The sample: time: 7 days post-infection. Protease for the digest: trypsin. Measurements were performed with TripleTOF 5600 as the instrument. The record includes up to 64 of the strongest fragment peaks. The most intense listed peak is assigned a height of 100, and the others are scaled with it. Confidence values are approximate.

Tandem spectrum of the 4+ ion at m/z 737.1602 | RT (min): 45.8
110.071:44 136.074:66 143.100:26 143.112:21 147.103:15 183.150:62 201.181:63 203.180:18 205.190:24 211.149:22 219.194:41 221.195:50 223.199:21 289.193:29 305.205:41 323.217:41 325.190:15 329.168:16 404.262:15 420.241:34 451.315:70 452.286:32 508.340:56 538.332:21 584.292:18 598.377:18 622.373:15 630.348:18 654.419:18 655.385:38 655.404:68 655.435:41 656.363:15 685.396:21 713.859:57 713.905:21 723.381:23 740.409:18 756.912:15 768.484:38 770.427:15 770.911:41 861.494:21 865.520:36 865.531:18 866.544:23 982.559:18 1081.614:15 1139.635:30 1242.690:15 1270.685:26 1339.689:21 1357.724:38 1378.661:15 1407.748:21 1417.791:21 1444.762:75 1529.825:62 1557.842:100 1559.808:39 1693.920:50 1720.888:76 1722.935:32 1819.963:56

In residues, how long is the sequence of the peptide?
The peptide is 18 residues long.

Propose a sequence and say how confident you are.
- [iTRAQ8plex]-DK[iTRAQ8plex]ETGMSSLYVFNPIFGK[iTRAQ8plex] [secure, 99%]

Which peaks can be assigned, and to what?
b9 1557.84
b10 1720.89
b8 1444.76
y1 451.32
y3 655.40
Y immonium 136.07
b8-H2O(2+) 713.86
y2 508.34
b11 1819.96
b9-NH3(2+) 770.91
y4 768.48
b7 1357.72
b1 420.24
b5 1139.64
b6 1270.69
b7-H2O 1339.69
y5 865.53
a6 1242.69
b9-H2O(2+) 770.43

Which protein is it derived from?
ER membrane protein complex subunit 1 (EMC1, A0ABI7ZPV3), residues 615 to 632.

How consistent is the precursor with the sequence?
The error is -0.7 ppm, given a calculated m/z of 737.1607.

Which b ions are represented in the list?
b1, b5, b6, b7, b8, b9, b10 and b11.

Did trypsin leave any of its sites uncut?
1, C-terminal to K2.